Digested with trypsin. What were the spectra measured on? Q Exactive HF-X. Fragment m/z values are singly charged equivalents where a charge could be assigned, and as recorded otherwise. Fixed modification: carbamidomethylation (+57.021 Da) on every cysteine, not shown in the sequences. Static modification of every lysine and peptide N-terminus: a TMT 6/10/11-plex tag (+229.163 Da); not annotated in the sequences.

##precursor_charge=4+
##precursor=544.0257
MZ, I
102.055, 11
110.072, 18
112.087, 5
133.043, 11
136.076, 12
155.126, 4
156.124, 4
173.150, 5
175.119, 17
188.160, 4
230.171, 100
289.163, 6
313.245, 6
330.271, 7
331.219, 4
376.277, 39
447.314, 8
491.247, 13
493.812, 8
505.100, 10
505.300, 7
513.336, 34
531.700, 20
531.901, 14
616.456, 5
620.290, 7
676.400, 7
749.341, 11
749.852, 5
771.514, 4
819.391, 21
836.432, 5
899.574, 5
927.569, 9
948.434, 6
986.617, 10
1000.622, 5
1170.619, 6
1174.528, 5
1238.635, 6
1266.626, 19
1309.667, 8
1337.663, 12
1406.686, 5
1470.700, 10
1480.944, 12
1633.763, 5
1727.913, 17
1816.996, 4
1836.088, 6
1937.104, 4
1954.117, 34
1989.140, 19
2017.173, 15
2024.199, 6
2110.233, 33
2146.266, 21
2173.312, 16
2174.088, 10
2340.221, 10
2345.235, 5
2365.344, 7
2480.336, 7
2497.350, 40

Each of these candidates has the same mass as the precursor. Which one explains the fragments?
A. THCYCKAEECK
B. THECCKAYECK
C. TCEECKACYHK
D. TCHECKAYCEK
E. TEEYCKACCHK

Answer: C
Matching the b and y ions to the spectrum gives 3 for A, 3 for B, 10 for C, 3 for D and 3 for E.

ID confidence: 0.99
Marked peaks: intact tag at 230.171 | y(1) at 376.277 | y(2) at 513.336 | b(6) at 1266.626 | imm H at 110.072 | b(2) at 491.247 | imm Y at 136.076 | b(7) at 1337.663 | b(4) at 749.341 | imm C(cam) at 133.043 | imm E at 102.055 | a(7) at 1309.667 | y(3) at 676.400 | b(3) at 620.290 | a(6) at 1238.635 | y(4) at 836.432 | b(1) at 331.219